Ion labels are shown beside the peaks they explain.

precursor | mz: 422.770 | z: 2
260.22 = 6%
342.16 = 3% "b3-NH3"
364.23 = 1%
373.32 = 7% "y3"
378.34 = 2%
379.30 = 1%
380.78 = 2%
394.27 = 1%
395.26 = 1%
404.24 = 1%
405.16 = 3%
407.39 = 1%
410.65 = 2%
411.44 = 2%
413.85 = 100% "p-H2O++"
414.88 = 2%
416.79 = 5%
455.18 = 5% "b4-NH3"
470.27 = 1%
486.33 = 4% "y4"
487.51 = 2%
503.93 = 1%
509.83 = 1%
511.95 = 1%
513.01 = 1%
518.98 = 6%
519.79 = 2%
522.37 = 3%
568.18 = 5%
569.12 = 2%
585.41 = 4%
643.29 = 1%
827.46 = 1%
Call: QMVLLLK (fairly high, 95%)
PTMs: none | Molecular formula: C39H73N9O9S | Bond coverage: 2 of 6 | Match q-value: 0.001 | Observed mass: 843.525 Da | Residues whose order the peaks leave open: Q1-V3, L5-K7

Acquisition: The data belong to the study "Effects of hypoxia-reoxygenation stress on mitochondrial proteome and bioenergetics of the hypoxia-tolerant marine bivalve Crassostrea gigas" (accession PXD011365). The sample was obtained from Magallana gigas. Sample details: material: gill mitochondria; extract: phosphoprotein-enriched mitochondrial proteins. Protease: trypsin. Fragments were measured at unit resolution, so match them within 0.5 m/z.